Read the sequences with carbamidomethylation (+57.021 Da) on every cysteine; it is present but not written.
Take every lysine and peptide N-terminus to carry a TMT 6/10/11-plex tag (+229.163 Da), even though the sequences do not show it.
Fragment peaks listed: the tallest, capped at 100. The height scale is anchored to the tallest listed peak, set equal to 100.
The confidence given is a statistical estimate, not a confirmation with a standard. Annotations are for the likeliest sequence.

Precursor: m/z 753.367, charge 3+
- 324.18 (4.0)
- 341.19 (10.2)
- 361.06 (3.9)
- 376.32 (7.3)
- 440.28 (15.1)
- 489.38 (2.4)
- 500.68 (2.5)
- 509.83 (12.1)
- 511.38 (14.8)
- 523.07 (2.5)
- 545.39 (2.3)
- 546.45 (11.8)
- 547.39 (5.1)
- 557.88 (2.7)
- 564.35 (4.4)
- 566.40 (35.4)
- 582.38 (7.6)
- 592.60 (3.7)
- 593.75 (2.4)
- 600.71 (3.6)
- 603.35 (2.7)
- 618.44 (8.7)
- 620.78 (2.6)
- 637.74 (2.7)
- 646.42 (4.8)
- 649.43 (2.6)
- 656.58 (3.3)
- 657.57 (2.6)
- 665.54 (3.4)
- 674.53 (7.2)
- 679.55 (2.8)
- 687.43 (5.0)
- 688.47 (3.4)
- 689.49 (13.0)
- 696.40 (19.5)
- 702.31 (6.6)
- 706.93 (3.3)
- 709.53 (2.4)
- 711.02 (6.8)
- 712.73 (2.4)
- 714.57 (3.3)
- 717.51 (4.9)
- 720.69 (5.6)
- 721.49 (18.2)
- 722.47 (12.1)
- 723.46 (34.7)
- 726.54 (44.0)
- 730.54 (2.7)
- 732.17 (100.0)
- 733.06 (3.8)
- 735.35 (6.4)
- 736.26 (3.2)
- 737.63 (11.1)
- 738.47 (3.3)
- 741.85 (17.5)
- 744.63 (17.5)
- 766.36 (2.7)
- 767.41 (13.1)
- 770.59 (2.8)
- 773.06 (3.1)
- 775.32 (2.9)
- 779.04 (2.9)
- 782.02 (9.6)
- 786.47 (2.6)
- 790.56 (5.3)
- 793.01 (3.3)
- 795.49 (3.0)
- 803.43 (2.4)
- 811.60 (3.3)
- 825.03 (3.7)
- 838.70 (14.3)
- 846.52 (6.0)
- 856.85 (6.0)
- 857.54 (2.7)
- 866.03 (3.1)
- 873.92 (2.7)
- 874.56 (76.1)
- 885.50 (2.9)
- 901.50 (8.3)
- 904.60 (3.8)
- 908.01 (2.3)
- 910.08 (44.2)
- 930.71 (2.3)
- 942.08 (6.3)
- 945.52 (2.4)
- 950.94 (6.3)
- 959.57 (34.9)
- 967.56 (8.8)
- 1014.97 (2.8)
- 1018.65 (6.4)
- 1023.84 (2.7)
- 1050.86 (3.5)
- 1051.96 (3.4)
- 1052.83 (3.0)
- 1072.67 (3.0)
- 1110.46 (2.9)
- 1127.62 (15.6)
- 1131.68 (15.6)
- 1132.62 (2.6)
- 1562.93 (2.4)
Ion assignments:
324.18 y3-NH3
341.19 y3
440.28 y4
509.83 b8++
511.38 y5
566.40 b9++
582.38 y6
618.44 b4
646.42 b10++
689.49 b5
696.40 y7
737.63 b12-H2O++
767.41 y8
782.02 b13++
790.56 b6
874.56 b15++
904.60 b7
910.08 b16++
959.57 b17++
967.56 y10
1018.65 b8
1127.62 y11
1131.68 b9
1132.62 b9 13C
1562.93 b13
Peptide candidates:
1. M[Oxidation]VAAATNNLCEAANAAVQGH (prob. 99%)
PTMs: oxidation on M1
Molecular formula: C89[13C]4H153N28[15N]O32S2
Calculated monoisotopic mass: 2257.0782 Da
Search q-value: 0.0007
Cleavage: one end was not made by the enzyme
Order not fixed by the main ion series: M1-A4, E11-A12, Q18-H20

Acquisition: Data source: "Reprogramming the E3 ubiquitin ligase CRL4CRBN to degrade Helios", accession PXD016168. Sample from Homo sapiens. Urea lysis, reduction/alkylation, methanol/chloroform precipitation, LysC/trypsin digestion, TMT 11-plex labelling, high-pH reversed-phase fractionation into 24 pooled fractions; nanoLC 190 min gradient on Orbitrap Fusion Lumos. Experimental condition: run type: fraction series; strain: Jurkat; material: cells; health: T-cell acute lymphoblastic leukemia cell line; time: 4 hours; tmt channels: vehicle (DMSO) x3, ALV1 1 µM, ALV2 1 µM; fraction: 17. Proteolysis: trypsin. MS instrument: Orbitrap Fusion Lumos | fragmentation: CID. Fragment masses are of low resolution, good to about 0.5 m/z.